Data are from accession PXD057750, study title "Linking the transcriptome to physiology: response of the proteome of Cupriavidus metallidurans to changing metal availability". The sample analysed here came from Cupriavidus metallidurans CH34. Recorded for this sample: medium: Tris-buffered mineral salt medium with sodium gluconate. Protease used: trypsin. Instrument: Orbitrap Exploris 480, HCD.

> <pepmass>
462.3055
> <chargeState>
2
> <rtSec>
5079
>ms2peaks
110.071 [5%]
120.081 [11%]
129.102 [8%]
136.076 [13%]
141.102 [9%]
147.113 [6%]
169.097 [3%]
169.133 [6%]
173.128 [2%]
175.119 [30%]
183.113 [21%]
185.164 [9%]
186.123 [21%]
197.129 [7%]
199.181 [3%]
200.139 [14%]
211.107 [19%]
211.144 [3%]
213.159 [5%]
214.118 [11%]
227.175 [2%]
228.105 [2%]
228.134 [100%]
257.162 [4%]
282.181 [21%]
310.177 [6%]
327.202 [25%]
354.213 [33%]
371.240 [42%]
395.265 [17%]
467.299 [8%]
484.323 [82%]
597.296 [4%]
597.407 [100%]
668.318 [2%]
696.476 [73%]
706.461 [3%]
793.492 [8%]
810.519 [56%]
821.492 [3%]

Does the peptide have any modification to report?
None to report.

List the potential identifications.
INVILPVR
Posterior probability: 99%
Not ruled out: none

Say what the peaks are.
m/z 228.134: b2
m/z 597.407: y5
m/z 484.323: y4
m/z 696.476: y6
m/z 810.519: y7
m/z 371.240: y3
m/z 354.213: y3-NH3
m/z 175.119: y1
m/z 327.202: b3
m/z 186.123: internal NV-CO
m/z 211.107: b2-NH3
m/z 200.139: a2
m/z 214.118: internal NV
m/z 185.164: internal VI-CO
m/z 467.299: y4-NH3
m/z 793.492: y7-NH3
m/z 197.129: internal PV
m/z 310.177: b3-NH3
m/z 169.133: internal PV-CO
m/z 213.159: internal VI
m/z 257.162: y2-NH3
m/z 211.144: internal LP
m/z 199.181: internal IL-CO
m/z 227.175: internal IL

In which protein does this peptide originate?
DNA gyrase subunit A (gyrA, Q1LQH7), residues 638 to 645.